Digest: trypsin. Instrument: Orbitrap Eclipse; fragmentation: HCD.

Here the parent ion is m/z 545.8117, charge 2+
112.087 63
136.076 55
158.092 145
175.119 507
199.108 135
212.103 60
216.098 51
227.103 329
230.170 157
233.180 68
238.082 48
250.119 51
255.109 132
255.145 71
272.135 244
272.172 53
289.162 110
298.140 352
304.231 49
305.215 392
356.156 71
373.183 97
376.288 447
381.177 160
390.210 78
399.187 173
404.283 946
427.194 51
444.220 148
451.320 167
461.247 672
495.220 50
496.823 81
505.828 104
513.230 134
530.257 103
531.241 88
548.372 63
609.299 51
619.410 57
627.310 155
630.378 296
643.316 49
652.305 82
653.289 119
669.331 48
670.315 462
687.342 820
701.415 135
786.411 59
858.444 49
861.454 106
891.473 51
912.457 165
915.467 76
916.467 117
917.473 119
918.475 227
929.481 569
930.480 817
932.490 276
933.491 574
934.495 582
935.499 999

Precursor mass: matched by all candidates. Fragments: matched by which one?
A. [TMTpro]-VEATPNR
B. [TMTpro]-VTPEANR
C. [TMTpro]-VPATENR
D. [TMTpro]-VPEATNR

Answer: D
b and y ions matched: 4 for A, 4 for B, 4 for C and 8 for D.

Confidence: 99%
Fragment assignments: y1 at 175.119, y2 at 289.162, y3 at 390.210, y4 at 461.247, y6 at 687.342, b1 at 404.283, b3 at 630.378, b4 at 701.415, y1-NH3 at 158.092, y2-NH3 at 272.135, y3-NH3 at 373.183, y4-NH3 at 444.220, y6-H2O at 669.331, y6-NH3 at 670.315, a1 at 376.288, int PEA at 298.140, int PEAT at 399.187, int PEATN at 513.230, immonium R-NH3 at 112.087, whole tag at 305.215